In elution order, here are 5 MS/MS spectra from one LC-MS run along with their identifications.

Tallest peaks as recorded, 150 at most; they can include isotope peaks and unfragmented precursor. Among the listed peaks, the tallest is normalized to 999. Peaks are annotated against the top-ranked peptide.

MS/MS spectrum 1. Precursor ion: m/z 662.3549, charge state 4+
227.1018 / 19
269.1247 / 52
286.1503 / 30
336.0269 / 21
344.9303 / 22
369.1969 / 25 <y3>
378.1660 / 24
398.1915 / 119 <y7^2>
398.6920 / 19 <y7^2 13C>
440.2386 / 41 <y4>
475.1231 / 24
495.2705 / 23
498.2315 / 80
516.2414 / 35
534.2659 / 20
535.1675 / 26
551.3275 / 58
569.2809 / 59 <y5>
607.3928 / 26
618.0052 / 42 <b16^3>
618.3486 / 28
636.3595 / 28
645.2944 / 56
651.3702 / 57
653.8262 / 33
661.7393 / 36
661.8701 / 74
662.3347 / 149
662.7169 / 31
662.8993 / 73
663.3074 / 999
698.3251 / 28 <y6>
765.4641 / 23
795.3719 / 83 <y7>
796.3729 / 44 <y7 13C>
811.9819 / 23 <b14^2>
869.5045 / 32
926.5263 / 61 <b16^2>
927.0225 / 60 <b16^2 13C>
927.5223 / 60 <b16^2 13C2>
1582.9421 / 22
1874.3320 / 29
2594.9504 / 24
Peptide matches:
1. IPKRKKSTPKEETVNDPEEAGHR: 90%
Modified residues: none; Elemental formula: C112H188N36O38; Precursor neutral mass: 2645.390 Da

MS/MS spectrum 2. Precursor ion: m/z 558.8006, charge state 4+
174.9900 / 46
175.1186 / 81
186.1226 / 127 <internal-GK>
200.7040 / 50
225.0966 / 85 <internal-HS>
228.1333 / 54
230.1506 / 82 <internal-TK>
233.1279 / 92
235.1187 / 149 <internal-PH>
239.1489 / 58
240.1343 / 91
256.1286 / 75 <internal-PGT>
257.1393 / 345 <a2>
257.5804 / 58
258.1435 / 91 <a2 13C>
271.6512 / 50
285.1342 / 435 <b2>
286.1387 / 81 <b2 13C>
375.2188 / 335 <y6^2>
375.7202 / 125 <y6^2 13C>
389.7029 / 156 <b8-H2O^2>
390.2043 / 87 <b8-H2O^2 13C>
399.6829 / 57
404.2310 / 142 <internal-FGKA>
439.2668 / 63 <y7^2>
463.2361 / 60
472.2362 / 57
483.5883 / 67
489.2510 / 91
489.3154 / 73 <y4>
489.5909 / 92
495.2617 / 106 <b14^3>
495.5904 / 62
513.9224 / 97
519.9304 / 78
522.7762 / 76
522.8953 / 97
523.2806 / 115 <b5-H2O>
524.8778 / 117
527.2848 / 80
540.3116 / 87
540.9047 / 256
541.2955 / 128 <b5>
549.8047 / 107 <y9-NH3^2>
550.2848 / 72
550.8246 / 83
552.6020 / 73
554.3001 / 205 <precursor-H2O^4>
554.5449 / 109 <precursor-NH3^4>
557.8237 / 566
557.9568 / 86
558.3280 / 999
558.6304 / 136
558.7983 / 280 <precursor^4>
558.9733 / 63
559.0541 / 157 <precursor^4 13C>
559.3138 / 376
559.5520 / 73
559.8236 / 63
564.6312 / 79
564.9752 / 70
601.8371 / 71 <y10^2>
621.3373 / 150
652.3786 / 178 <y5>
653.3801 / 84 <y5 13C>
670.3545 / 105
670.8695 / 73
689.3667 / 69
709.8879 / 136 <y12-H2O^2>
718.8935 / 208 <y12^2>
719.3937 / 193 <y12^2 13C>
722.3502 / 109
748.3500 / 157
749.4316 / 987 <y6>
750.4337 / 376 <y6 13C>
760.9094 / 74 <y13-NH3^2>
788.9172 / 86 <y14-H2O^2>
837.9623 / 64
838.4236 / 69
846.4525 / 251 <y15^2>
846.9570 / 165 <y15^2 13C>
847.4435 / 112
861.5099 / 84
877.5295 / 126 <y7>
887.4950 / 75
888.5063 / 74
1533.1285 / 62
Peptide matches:
1. HFGKAPGTPHSHTKPYVRSK: 90%
Modified residues: none; Elemental formula: C101H154N32O26; Precursor neutral mass: 2231.173 Da

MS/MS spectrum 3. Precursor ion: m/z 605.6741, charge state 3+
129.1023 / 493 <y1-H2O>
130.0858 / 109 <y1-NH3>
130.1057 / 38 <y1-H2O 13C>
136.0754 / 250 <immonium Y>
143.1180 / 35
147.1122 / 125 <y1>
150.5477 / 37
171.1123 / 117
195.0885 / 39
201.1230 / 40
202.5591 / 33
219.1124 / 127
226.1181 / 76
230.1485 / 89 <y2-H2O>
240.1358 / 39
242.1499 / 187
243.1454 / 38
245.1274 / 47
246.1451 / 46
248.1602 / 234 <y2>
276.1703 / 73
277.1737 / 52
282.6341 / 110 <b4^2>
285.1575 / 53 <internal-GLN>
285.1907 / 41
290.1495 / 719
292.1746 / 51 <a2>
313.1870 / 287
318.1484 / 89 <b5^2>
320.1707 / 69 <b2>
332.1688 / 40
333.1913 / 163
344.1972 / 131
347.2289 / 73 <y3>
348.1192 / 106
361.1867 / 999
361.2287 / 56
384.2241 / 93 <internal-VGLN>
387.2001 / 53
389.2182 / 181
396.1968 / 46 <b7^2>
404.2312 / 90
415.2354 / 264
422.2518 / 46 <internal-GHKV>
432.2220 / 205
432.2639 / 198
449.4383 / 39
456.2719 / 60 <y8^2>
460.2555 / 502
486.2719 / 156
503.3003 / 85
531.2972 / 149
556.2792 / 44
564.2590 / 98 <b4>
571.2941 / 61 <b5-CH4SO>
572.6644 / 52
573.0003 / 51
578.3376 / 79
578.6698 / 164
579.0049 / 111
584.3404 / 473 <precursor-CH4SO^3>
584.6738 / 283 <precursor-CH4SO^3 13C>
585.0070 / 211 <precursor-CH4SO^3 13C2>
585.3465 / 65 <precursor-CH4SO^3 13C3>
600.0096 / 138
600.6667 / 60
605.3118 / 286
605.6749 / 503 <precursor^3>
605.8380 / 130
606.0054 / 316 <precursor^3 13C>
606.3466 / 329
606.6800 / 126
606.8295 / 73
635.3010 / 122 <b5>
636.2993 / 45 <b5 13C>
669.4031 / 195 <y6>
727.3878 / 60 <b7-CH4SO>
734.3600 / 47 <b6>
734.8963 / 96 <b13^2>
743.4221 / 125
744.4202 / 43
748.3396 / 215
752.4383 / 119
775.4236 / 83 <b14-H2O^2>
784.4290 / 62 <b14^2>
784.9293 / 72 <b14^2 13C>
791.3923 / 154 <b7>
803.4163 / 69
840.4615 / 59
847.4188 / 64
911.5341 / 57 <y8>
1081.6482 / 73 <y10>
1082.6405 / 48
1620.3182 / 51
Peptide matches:
1. RYPM(+15.99)AVGLNKGHKVTK: 99%
Modified residues: oxidation on M4; Elemental formula: C80H135N25O21S; Precursor neutral mass: 1814.000 Da

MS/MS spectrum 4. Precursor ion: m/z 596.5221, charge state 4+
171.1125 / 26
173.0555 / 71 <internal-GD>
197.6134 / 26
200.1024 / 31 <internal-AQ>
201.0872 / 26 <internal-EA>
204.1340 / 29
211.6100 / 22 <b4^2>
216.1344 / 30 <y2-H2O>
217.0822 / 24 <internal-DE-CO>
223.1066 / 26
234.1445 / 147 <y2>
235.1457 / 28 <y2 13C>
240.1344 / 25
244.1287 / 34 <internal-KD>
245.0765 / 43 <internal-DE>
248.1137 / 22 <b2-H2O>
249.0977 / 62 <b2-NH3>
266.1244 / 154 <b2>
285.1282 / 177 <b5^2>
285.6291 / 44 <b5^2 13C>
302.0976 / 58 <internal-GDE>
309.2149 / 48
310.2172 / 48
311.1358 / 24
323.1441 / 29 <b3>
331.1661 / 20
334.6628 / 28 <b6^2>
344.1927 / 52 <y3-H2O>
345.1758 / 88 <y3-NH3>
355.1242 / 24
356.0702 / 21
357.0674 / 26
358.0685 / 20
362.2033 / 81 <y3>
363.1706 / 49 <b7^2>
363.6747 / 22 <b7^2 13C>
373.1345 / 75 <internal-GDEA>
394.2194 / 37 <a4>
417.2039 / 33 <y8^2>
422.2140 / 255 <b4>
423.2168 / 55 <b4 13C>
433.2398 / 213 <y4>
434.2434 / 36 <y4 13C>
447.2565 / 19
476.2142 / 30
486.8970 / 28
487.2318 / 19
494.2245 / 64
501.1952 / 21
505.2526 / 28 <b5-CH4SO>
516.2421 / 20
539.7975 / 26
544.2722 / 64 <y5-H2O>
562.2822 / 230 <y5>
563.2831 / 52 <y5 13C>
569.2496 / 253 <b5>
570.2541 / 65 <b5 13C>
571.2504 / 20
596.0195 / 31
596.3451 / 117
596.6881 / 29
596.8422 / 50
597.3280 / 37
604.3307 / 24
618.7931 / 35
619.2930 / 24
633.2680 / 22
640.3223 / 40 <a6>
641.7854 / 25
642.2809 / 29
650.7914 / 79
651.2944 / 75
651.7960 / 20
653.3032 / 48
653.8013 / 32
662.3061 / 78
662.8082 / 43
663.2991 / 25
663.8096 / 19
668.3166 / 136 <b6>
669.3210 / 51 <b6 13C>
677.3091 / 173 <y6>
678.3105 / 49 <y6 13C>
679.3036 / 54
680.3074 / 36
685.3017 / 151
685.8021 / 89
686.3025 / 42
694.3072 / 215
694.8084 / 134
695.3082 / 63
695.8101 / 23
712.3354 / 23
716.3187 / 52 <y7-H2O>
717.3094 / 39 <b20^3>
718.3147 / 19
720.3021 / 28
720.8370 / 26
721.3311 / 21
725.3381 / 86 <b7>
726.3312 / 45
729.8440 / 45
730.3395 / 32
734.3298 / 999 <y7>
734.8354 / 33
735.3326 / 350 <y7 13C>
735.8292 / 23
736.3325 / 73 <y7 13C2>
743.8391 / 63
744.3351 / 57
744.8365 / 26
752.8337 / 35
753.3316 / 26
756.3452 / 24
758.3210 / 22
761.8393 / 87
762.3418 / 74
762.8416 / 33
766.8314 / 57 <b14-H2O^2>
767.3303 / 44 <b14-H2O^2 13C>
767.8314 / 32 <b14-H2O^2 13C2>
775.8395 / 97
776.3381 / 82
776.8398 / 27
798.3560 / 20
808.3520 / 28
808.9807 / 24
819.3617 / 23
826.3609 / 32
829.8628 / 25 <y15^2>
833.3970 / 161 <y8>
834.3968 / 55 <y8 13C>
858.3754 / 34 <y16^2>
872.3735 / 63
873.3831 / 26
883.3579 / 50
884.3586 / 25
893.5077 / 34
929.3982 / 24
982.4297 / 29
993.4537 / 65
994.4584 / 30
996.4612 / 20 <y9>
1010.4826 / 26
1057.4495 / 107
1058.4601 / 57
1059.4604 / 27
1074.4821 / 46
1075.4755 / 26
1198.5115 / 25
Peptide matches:
1. HQGVM(+15.99)VGMGQKDCYVGDEAQSK: 90%
Modified residues: oxidation on M5; Elemental formula: C97H155N29O35S3; Precursor neutral mass: 2382.059 Da

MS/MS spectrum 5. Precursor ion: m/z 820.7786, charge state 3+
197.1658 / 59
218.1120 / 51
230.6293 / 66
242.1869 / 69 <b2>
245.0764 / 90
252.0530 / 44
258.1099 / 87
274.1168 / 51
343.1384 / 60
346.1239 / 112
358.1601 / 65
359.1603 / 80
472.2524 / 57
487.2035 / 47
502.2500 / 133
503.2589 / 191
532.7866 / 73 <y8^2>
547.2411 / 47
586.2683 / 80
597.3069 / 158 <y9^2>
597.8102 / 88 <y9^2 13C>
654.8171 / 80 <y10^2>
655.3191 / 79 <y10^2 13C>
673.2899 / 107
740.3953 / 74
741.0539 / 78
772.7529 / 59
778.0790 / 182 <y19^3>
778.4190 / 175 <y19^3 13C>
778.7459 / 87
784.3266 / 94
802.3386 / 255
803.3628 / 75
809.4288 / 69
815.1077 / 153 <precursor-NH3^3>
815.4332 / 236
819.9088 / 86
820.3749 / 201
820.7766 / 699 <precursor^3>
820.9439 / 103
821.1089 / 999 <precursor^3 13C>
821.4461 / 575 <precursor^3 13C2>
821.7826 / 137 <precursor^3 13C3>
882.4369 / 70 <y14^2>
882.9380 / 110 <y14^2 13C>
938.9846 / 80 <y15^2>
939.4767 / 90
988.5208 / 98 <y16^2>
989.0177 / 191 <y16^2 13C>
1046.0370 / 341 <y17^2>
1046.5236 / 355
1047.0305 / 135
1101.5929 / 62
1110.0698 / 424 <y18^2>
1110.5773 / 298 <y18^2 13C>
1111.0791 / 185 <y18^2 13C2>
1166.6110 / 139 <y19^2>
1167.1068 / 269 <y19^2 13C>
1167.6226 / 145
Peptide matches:
1. KLKDVLLQVDDERRNAEQYK: 90%
Modified residues: none; Elemental formula: C106H178N32O35; Precursor neutral mass: 2459.314 Da

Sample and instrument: Sampled organism(s): Homo sapiens. HLA class II DQB1*06:03:DQA1*01:03 proteins were purified from two EBV-transformed B cell lines and their bound peptides were identified by LC-MS/MS. The question is which HLA class I derived peptides are presented, in a line strongly reactive to a patient serum versus a weakly reactive one. Experimental condition: material: EBV-transformed B cell line, HLA-DQ peptidome. Undigested sample; no protease applied. The mass spectrometer used was Q Exactive, with HCD as the fragmentation method.